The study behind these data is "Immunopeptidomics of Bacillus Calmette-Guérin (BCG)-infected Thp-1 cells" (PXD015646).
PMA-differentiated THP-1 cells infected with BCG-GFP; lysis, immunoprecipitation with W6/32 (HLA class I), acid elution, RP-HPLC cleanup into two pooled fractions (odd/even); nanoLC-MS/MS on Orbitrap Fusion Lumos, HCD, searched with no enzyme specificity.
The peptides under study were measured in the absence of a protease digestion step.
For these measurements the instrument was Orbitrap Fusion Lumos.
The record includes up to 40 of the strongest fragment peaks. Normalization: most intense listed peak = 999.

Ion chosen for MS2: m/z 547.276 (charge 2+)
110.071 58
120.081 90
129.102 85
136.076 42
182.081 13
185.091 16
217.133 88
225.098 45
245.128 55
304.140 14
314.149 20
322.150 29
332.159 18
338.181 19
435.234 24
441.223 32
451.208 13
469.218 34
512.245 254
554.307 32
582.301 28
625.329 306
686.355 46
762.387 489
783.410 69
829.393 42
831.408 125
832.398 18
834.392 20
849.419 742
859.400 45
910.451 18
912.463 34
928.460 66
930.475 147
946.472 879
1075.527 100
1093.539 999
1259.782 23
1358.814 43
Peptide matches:
1. FPSHISSRY (prob. 99%)
Formula: C50H72N14O14
Bonds covered: 7 of 8
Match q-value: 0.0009
Fragment matches: 182.08 -> y1; 338.18 -> y2; 512.25 -> y4; 625.33 -> y5; 762.39 -> y6; 849.42 -> y7; 946.47 -> y8; 245.13 -> b2; 332.16 -> b3; 469.22 -> b4; 582.30 -> b5; 912.46 -> b8; 831.41 -> y7-H2O; 832.40 -> y7-NH3; 928.46 -> y8-H2O; 314.15 -> b3-H2O; 451.21 -> b4-H2O; 217.13 -> a2; 441.22 -> a4; 554.31 -> a5; 1093.54 -> precursor; 185.09 -> PS internal; 225.10 -> SH internal; 304.14 -> PSH-H2O internal; 322.15 -> PSH internal; 435.23 -> PSHI internal; 110.07 -> Imm-H; 120.08 -> Imm-F; 136.08 -> Imm-Y